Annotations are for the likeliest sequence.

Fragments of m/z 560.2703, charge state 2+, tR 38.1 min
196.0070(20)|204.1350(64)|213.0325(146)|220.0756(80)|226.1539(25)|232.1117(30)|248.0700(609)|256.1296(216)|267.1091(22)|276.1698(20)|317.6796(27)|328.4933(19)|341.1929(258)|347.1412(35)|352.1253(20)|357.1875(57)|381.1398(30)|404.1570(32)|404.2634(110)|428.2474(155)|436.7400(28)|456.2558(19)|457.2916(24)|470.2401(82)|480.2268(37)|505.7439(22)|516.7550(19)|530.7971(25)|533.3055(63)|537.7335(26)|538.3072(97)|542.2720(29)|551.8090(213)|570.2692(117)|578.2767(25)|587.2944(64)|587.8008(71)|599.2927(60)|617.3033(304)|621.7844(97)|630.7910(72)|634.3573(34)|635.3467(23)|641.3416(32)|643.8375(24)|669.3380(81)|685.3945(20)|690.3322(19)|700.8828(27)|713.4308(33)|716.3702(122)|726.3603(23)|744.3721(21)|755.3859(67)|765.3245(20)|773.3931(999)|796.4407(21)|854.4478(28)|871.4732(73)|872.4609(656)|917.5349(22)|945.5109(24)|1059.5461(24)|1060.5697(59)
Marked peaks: {"y2": 204.1350, "y3": 341.1929, "y4": 470.2401, "y5": 617.3033, "y6": 716.3702, "y7": 773.3931, "y8": 872.4609, "y8^2+": 436.7400, "y9^2+": 516.7550, "b2": 248.0700, "b3": 347.1412, "b4": 404.1570, "a2": 220.0756, "int(Q(deam)H)": 267.1091}
Best candidate: SC(cam)VGVFQ(deam)HGK [0.99]
PTMs: carbamidomethylation on C2 and deamidation on Q7
Molecular formula: C48H74N14O15S
Error: +7.3 ppm

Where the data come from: Organism of origin: Homo sapiens. Sample details: run type: fraction series; material: cell lysate tryptic digest; method: 2D SCX-RP UHPLC-MS/MS, long gradients; fraction: SCX 100 mM salt step. Frag. method: HCD.